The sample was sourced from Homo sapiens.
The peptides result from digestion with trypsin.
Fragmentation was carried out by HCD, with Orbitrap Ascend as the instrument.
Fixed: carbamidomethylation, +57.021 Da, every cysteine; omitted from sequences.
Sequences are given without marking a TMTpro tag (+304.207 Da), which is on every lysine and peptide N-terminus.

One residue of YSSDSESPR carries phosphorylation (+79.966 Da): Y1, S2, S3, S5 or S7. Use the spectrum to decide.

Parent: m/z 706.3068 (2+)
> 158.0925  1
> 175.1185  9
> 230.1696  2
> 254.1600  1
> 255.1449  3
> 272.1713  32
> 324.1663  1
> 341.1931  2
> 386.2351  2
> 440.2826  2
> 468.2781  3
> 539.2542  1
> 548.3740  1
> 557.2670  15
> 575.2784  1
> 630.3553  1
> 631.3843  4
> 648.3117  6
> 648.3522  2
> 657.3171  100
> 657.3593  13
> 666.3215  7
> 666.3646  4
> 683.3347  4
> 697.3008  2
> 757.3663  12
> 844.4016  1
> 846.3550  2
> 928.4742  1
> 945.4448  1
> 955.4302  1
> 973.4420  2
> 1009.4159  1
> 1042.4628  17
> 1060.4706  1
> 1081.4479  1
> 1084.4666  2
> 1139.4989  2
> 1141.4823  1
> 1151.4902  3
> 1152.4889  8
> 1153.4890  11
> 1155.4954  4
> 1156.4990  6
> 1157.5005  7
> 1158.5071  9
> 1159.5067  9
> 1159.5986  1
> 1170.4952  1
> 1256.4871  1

S7 is the modified position, so the peptide reads YSSDSES[+79.9663]PR. There is a fit between b5 at 844.4016 and b6 at 973.4420 and S7, and none between b5 at 844.4016 and b6 at 973.4420 and S5. S7 fits b4 at 757.3663, b5 at 844.4016 and b6 at 973.4420; the alternative, S3, fails to. S7 accounts for b4 at 757.3663, b5 at 844.4016 and b6 at 973.4420, which S2 cannot do.

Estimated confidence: confident, 99%
Fragment assignments:
ion	m/z
y1-17	158.0925
y1	175.1185
y2-18	254.1600
y2-17	255.1449
y2	272.1713
y3-98	341.1931
a1	440.2826
b1	468.2781
y5-98	557.2670
prec-98(2+)	657.3171
prec-18(2+)	697.3008
b4	757.3663
b5	844.4016
y8-98	846.3550
a6	945.4448
b6-18	955.4302
b6	973.4420
b7-98	1042.4628